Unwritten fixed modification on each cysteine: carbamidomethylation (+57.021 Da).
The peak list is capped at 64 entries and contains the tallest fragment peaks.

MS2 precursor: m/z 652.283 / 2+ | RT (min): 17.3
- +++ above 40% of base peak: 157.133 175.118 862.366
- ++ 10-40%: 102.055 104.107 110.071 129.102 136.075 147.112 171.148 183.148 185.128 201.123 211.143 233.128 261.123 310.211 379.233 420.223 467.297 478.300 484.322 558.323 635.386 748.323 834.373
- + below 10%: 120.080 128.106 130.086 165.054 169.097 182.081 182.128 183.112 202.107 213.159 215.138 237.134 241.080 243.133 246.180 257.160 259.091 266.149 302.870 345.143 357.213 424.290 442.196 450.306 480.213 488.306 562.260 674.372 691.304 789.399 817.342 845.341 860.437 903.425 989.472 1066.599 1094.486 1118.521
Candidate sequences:
#1 RFEEEGNPYY: very high
Modifications: none | Formula: C59H78N14O20 | Calculated mass: 1302.5517 Da | Cleavages seen: 6 of 9 | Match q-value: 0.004 | Taxon: Mus musculus | Termini: one end was not made by the enzyme
Peak labels:
imm(E) 102.055
imm(F) 120.080
imm(Y) 136.075
y1 182.081
y2 345.143
y3 442.196
b8^2 480.213
b4 562.260
b5 691.304
b6 748.323
a7 834.373
b7-NH3 845.341
b7 862.366

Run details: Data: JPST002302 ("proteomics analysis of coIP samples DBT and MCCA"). This sample is of Mus musculus origin. The sample: genotype: wild type; treatment: anti-MCCA antibody pull-down. Enzyme: trypsin. The instrument was Q Exactive, and the fragmentation method was HCD.